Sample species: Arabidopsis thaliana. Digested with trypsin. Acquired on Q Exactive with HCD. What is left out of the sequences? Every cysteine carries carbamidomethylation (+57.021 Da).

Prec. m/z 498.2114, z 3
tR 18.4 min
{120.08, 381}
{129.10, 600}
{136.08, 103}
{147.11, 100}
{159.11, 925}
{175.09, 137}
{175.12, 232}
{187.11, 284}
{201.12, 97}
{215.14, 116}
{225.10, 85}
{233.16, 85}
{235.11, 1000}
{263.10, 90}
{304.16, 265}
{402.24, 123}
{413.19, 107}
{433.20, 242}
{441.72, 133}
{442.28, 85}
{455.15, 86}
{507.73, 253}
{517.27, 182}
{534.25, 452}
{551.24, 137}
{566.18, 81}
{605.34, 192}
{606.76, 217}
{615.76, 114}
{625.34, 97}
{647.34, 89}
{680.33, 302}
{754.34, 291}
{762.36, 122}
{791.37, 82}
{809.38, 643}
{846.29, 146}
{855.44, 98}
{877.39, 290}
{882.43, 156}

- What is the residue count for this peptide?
  Residues: 12.

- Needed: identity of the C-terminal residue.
  R (arginine).

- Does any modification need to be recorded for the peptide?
  No modification to report.

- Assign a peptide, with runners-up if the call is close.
  DFESHDDITEER
Assignment confidence: 99%

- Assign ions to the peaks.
  imm. F at 120.08 | y1 at 175.12 | int. IT at 215.14 | int. SH at 225.10 | a2 at 235.11 | b2 at 263.10 | y2 at 304.16 | y3 at 433.20 | int. SHDD at 455.15 | y8++ at 507.73 | y4 at 534.25 | y9++ at 551.24 | y10-H2O++ at 606.76 | y10++ at 615.76 | y5 at 647.34 | y6 at 762.36 | b7 at 846.29 | y7 at 877.39

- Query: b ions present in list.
  b2 and b7.

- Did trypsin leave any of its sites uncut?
  No, none.